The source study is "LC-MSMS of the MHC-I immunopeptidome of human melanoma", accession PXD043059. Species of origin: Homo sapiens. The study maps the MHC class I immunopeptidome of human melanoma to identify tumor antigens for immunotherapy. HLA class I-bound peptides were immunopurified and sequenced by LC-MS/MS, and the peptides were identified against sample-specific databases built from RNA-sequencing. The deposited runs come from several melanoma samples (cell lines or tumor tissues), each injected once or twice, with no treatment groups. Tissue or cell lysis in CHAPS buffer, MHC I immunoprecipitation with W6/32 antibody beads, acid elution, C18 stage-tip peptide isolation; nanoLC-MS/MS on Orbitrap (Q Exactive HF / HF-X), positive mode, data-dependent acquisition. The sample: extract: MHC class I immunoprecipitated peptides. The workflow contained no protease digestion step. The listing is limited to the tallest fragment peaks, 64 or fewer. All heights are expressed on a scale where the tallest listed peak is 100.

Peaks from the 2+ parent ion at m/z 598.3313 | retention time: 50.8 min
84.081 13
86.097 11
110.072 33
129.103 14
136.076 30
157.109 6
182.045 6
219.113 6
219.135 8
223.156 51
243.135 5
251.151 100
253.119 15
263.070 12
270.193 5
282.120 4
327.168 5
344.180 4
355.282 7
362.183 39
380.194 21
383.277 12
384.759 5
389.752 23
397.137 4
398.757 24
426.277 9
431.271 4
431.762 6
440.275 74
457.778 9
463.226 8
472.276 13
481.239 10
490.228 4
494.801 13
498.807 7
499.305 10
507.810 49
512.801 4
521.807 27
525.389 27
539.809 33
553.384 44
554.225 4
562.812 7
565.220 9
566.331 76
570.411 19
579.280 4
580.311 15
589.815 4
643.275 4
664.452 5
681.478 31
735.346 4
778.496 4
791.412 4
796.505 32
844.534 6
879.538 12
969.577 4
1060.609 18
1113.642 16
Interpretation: RLIGIKDM[+15.9949]YA, very high, 99%
Modifications: oxidation on M8
Elemental formula: C53H90N14O15S
Calculated mass: 1194.6431 Da
Precursor mass error: +4.2 ppm
Matched intensity: 36%
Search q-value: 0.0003
Protein match: Small ribosomal subunit protein uS5m (MRPS5, P82675)
Location: 325-334
Precursor neutral mass: 1194.648 Da
Explained peaks:
ion	m/z
imm. K-NH3	84.081
imm. L/I	86.097
imm. Y	136.076
y2	253.119
b2	270.193
a3	355.282
b3	383.277
b7-H2O++	389.752
b7++	398.757
b8++	472.276
a5	525.389
b5	553.384
precursor-CH4SO++	566.331
y5-CH4SO	579.280
precursor-NH3++	589.815
y5	643.275
b6-NH3	664.452
b6	681.478
b7-H2O	778.496
b7	796.505
b8-CH4SO	879.538